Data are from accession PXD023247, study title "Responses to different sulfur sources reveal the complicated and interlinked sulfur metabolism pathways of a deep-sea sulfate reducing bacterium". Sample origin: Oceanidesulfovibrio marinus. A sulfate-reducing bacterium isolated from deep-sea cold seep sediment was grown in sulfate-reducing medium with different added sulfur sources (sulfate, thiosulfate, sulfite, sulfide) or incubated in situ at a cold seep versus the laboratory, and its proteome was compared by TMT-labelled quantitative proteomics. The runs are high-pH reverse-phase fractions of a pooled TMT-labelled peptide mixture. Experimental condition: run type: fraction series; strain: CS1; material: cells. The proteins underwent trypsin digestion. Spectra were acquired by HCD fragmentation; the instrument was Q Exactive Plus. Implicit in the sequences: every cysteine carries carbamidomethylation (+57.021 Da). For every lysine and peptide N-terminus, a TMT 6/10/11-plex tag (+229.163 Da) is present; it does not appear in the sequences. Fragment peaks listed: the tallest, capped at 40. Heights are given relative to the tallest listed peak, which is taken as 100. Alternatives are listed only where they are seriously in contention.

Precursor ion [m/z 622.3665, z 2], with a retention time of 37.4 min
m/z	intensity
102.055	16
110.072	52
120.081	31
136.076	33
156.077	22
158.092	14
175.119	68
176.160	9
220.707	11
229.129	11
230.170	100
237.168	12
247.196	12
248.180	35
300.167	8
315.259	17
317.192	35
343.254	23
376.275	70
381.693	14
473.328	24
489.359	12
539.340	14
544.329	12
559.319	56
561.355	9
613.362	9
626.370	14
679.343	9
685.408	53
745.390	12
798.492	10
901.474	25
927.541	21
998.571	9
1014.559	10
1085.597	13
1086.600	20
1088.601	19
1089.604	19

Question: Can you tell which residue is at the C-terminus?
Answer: Arginine, symbol R.

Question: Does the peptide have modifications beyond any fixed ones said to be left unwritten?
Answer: Negative.

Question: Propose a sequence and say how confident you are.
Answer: LGGLDLEAAR (confidence 99%)

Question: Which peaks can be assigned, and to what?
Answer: 102.055 is imm(E), 158.092 is y1-NH3, 175.119 is y1, 229.129 is y2-NH3, 230.170 is intact tag, 300.167 is y3-NH3, 315.259 is a1, 317.192 is y3, 343.254 is b1, 559.319 is y5, 613.362 is precursor-H2O++, 685.408 is b5, 798.492 is b6, 901.474 is y9, 927.541 is b7, 998.571 is b8

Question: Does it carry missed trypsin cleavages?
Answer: Missed sites: 0.

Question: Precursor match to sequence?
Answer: A theoretical m/z of 622.3640 puts the error at +4.0 ppm.

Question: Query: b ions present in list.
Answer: b1, b5, b6, b7 and b8.